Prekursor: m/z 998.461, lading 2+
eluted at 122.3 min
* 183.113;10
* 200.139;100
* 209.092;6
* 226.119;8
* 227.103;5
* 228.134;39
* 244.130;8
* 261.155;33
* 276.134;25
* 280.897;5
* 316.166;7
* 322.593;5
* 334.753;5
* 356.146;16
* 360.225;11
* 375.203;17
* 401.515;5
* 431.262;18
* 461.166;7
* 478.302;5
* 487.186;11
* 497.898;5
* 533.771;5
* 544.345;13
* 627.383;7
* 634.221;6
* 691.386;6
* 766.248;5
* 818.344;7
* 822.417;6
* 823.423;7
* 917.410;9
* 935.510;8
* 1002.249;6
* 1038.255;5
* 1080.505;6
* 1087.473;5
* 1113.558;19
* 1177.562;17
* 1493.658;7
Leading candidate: NIFQSDNPEEMM[+15.9949]LAVNK [medium, 80%] / NIFQSDNPEEM[+15.9949]MLAVNK [very low, 15%]
Protein: Uncharacterized protein (CT1773, Q8KBL3); Protein's organism: Chlorobaculum tepidum
Peak annotations (best match):
mz,ion
200.139,a2
209.092,internal PE-H2O
227.103,internal PE
228.134,b2
244.130,y2-NH3
261.155,y2
276.134,internal FQ
356.146,internal PEE
360.225,y3
375.203,b3
431.262,y4
487.186,internal PEEM
544.345,y5
627.383,y6-CH4SO
634.221,internal PEEMM[+15.9949]
691.386,y6
822.417,y7
1080.505,y9
1113.558,y10-CH4SO
1177.562,y10
1493.658,y13

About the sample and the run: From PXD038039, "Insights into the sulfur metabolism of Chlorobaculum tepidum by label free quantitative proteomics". Taxonomy: Chlorobaculum tepidum TLS. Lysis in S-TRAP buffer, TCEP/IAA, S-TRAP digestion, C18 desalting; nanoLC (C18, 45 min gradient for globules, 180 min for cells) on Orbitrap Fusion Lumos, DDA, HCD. The sample: material: whole cell lysate; time: 40 hours post incubation. Digestion: trypsin. For these spectra the fragmentation method was HCD.